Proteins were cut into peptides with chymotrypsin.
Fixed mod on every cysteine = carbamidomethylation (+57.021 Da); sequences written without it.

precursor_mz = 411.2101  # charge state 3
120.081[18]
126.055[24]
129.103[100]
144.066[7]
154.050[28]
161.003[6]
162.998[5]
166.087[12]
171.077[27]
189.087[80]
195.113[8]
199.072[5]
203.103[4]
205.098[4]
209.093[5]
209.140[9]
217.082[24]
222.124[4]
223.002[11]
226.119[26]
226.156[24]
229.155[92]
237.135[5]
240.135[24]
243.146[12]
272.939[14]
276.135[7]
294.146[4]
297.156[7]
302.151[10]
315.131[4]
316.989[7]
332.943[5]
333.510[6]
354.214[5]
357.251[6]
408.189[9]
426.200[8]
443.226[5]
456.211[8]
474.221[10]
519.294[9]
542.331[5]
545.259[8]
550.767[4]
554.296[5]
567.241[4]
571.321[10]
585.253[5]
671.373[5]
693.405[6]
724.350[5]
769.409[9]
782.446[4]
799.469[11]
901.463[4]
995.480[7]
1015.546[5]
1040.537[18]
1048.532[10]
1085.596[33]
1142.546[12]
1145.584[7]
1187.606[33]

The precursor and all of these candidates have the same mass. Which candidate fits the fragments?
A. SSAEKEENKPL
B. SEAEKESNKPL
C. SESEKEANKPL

Option C. Tally of matched b and y ions: 3 for A, 6 for B and 8 for C.

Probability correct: 0.99
Ion assignments:
y2 229.155
y3 357.251
y5 542.331
y6 671.373
y7 799.469
y9 1015.546
b2 217.082
b10 2+ 550.767
y7-NH3 782.446
b2-H2O 199.072
a2 189.087
internal EAN 315.131
internal KEAN 443.226
internal ESEK 474.221